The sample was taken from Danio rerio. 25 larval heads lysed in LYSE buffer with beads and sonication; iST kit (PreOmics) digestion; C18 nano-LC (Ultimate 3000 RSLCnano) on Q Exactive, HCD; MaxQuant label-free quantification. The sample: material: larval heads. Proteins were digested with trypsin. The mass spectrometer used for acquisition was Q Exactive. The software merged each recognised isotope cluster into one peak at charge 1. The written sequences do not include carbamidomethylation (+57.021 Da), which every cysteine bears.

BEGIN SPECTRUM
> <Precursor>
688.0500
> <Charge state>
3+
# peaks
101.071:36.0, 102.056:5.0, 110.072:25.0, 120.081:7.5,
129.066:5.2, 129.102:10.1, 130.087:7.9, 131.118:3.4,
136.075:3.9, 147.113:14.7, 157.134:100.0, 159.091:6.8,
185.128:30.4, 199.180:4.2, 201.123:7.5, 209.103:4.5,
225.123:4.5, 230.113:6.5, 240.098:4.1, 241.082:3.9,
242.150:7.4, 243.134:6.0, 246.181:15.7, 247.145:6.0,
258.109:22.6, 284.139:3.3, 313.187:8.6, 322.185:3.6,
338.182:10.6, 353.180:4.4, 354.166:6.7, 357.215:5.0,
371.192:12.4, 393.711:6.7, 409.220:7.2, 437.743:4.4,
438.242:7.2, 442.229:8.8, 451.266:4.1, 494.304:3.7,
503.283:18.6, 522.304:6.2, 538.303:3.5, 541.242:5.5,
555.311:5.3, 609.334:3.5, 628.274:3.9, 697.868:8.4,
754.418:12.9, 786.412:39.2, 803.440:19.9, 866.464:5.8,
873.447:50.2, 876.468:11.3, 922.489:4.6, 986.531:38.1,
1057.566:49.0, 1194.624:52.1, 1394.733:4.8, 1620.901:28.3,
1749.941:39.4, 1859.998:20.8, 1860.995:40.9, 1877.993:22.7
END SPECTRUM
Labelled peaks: 147.113: y1 +K, 246.181: y2 +V, 503.283: y5 +GAE, 786.412: y7 +PW, 393.711: y7++, 873.447: y8 +S, 986.531: y9 +I, 1057.566: y10 +A, 1194.624: y11 +H, 1394.733: y13 +SL, 697.868: y13++, 754.418: y14++ +I, 1620.901: y15 +L, 1749.941: y16 +E, 1877.993: y17 +Q, 185.128: b2 +AL, 313.187: b3 +Q, 442.229: b4 +E, 555.311: b5 +L, 129.102: y1-H2O, 130.087: y1-NH3, 357.215: y3-H2O, 866.464: y16-H2O++, 1859.998: y17-H2O, 1860.995: y17-NH3, 157.134: a2, 129.066: int. GA, 201.123: int. IS, 209.103: int. HA, 225.123: int. EL-H2O, 230.113: int. QE-CO, 240.098: int. QE-H2O, 242.150: int. LQ, 243.134: int. EL, 258.109: int. QE, 284.139: int. PW, 322.185: int. LHA, 338.182: int. SLH, 353.180: int. LQE-H2O, 371.192: int. LQE, 409.220: int. SLHA, 451.266: int. ISLH, 541.242: int. PWGAE, 101.071: imm(Q), 102.056: imm(E), 110.072: imm(H), 159.091: imm(W)
Top candidate: ALQELISLHAISPWGAEVK
Estimated probability: 0.99
Modified residues: none; Monoisotopic mass: 2061.1259 Da; Matched intensity: 89%; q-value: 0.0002; Protein match: Poly [ADP-ribose] polymerase 1 (parp1, Q5RHR0); Taxon: Danio rerio; Residues whose order the peaks leave open: A1-L2, S7-L8, P13-W14, G15-E17